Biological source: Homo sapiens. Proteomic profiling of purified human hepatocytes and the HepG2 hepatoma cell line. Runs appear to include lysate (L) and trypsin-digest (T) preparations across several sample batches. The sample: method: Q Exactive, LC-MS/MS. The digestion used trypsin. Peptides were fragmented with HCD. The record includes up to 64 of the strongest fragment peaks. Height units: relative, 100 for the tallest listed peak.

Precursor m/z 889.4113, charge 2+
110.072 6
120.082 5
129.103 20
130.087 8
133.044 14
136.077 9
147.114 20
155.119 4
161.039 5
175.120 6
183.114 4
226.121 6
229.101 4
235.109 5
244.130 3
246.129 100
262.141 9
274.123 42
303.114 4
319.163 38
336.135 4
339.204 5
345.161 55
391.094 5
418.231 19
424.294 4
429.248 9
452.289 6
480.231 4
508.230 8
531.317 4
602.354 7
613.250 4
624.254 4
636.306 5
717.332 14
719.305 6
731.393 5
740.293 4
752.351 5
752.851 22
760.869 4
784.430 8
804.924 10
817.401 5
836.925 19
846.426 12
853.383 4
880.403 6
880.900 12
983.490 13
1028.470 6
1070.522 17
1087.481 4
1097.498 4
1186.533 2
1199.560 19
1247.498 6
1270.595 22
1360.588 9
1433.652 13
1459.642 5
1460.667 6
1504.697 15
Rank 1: C(cam)IAYAESHDQ(deam)ALVGDK
Posterior probability: 0.99
Formula: C75H116N20O28S
Calculated monoisotopic mass: 1776.7989 Da
Precursor mass error: +5.2 ppm
Intensity explained: 77%
Protein match: 1,4-alpha-glucan-branching enzyme (GBE1, Q04446)
Protein positions: 473-488
Order not fixed by the main ion series: C1-I2
Annotated peaks: 246.129 = a2; 345.161 = b3; 274.123 = b2; 319.163 = y3; 752.851 = y14++; 1270.595 = y12; 129.103 = y1-H2O; 147.114 = y1; 418.231 = y4; 1199.560 = y11; 1070.522 = y10; 1504.697 = y14; 133.044 = a1; 717.332 = y13++; 1433.652 = y13; 983.490 = y9; 846.426 = y8; 880.900 = parent-NH3++; 1360.588 = b12; 262.141 = y2; 136.077 = Imm-Y; 130.087 = y1-NH3; 508.230 = b4; 602.354 = y6; 1247.498 = b11; 880.403 = parent-H2O++; 110.072 = Imm-H; 1459.642 = b13; 235.109 = internal-AY; 731.393 = y7; 531.317 = y5; 624.254 = b11++; 480.231 = a4; 244.130 = y2-H2O